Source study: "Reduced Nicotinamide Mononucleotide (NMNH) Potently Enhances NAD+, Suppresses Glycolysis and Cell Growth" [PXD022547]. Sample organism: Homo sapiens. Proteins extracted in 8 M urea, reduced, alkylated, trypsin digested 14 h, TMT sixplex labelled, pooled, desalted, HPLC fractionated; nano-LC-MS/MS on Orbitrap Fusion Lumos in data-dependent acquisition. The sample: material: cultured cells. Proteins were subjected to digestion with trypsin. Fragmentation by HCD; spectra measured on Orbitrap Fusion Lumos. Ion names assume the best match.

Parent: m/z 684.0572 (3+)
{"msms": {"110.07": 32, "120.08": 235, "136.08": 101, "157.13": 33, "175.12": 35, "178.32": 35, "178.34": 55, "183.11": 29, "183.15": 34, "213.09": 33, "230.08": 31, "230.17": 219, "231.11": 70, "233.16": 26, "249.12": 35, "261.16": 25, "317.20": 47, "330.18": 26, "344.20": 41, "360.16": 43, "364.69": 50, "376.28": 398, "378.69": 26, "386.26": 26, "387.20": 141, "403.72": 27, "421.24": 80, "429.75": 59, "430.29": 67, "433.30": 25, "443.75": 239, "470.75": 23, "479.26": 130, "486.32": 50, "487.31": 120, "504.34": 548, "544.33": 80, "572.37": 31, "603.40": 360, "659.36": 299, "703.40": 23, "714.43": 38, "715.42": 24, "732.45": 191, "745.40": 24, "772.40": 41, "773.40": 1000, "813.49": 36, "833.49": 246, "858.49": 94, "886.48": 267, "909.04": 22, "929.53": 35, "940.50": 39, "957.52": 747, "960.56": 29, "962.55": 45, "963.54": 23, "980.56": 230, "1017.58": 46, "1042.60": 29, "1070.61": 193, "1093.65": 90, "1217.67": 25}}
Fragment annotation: y1+ +K(+229.16) 376.28, y2+ +Q 504.34, y3+ +V 603.40, y4+ +E 732.45, y5+ +T 833.49, y6+ +F 980.56, y7+ +I 1093.65, b1+ +(+229.16)-S 317.20, b2+ +I 430.29, b3+ +N 544.33, b4+ +D 659.36, b5+ +N 773.40, b6+ +I 886.48, b7+ +A 957.52, b8+ +I 1070.61, b9+ +F 1217.67, y2-H2O+ 486.32, y2-NH3+ 487.31, y4-H2O+ 714.43, y4-NH3+ 715.42, y6-H2O+ 962.55, y6-NH3+ 963.54, y11-NH3++ 745.40, y13-H2O++ 858.49, b7-NH3+ 940.50, a7+ 929.53, a8+ 1042.60, int(ND) 230.08, int(FT-H2O) 231.11, int(IF-CO) 233.16, int(FT) 249.12, int(IF) 261.16, imm. F 120.08, whole tag 230.17
Likeliest peptide: (+229.16)-SINDNIAIFTEVQK(+229.16), 99%
Mods: a TMT 6/10/11-plex tag on the N-terminus and a TMT 6/10/11-plex tag on K14
Monoisotopic mass: 2049.1512 Da
Precursor mass error: -0.7 ppm
Cleavages seen: 13 of 13
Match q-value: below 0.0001
From protein: Cytoskeleton-associated protein 4 (CKAP4, Q07065)
Protein's organism: Homo sapiens
Neutral mass: 2049.150 Da
Residues whose order the peaks leave open: none